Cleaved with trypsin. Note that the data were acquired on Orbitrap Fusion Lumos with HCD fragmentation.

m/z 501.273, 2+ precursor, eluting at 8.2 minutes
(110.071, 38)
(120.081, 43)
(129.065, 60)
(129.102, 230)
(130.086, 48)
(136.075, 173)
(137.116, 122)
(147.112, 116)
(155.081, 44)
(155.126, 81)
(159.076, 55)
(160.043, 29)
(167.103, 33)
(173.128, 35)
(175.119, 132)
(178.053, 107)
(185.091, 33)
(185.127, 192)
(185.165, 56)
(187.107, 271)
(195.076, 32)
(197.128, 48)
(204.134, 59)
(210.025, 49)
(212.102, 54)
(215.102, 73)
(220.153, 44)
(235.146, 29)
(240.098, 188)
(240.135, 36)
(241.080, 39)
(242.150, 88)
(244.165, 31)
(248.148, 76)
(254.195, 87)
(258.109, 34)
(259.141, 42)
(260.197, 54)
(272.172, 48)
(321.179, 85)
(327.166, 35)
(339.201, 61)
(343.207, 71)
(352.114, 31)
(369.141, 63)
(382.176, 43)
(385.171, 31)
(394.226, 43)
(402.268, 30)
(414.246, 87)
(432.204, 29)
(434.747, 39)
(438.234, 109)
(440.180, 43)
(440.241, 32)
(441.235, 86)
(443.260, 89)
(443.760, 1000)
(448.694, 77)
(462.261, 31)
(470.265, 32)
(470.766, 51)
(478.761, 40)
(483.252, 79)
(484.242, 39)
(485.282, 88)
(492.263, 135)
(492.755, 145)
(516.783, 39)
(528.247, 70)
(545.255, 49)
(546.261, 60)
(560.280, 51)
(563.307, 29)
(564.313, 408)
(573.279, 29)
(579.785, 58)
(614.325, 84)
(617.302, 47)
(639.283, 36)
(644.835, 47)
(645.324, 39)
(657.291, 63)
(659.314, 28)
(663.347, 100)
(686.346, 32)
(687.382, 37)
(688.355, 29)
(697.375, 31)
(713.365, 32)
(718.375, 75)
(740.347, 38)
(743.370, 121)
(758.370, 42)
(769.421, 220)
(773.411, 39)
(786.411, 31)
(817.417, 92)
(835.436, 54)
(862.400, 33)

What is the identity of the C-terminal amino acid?
Arginine, written R.

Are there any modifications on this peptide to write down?
Yes; a heavy SILAC label on R4 and a heavy SILAC label on R9.

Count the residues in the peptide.
9 residues in total.

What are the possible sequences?
DVGR[Label:13C(6)15N(4)]PQPGR[Label:13C(6)15N(4)]
Posterior probability: 99%

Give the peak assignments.
185.13  y(1)+
187.11  a(2)+
215.10  b(2)+
242.15  y(2)+
259.14  b(5)-H2O++
339.20  y(3)+
394.23  y(7)++
438.23  b(4)+
443.76  y(8)++
492.26  precursor-H2O++
492.76  precursor-NH3++
564.31  y(5)+
663.35  b(6)+
743.37  b(7)-NH3+
817.42  b(8)+

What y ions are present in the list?
y1, y2, y3, y5, y7 and y8.

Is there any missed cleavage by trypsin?
No missed cleavages.

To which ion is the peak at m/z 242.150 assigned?
The peak at m/z 242.150 comes from y(2)+, that is, the last 2 residues (GR), charge 1+.

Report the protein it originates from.
Transgelin-2 (TAGLN2, P37802), residues 41 to 49.